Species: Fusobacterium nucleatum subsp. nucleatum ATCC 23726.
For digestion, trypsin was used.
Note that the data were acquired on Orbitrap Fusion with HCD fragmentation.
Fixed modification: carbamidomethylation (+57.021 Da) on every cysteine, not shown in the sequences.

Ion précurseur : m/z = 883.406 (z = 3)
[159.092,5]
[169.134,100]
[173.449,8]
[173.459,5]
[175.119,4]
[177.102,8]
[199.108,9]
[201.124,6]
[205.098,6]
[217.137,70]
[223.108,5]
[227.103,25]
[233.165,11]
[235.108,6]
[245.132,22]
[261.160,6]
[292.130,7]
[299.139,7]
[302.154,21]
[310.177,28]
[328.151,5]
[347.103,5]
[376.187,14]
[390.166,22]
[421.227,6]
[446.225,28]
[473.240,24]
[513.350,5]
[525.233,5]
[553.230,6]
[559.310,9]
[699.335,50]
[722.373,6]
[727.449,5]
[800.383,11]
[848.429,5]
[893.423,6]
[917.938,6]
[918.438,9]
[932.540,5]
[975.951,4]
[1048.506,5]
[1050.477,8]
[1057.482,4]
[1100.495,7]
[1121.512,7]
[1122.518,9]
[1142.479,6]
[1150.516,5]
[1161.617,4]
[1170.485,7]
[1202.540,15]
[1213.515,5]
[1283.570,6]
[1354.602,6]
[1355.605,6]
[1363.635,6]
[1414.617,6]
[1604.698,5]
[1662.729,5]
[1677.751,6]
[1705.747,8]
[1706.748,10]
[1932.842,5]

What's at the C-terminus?
Lysine [K].

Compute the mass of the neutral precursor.
2647.196 Da, the result of (m/z minus 1.00728) times 3.

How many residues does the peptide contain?
It has 21 residues.

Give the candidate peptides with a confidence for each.
1. LMGFSYDWEREIASYTPEYYK [99%]

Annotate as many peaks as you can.
| m/z | ion |
|---|---|
| 159.092 | imm(W) |
| 217.137 | a2 |
| 245.132 | b2 |
| 292.130 | int. GFS |
| 302.154 | b3 |
| 310.177 | y2 |
| 328.151 | int. TPE |
| 390.166 | int. PEY |
| 473.240 | y3 |
| 553.230 | int. PEYY |
| 699.335 | y5 |
| 800.383 | y6 |
| 917.938 | y14 2+ |
| 918.438 | y14 2+ M+1 |
| 1050.477 | y8 |
| 1100.495 | y17 2+ |
| 1121.512 | y9 |
| 1122.518 | y9 M+1 |
| 1202.540 | y19 2+ |
| 1363.635 | y11 |
| 1414.617 | b11 |
| 1932.842 | b16-NH3 |

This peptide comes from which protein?
Leucine--tRNA ligase (leuS, Q8RIQ3), residues 114 to 134.

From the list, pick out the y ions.
y2, y3, y5, y6, y8, y9, y11, y14, y17 and y19.

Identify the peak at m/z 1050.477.
m/z 1050.477 is labelled y8, which refers to the last 8 residues (SYTPEYYK), charge 1+.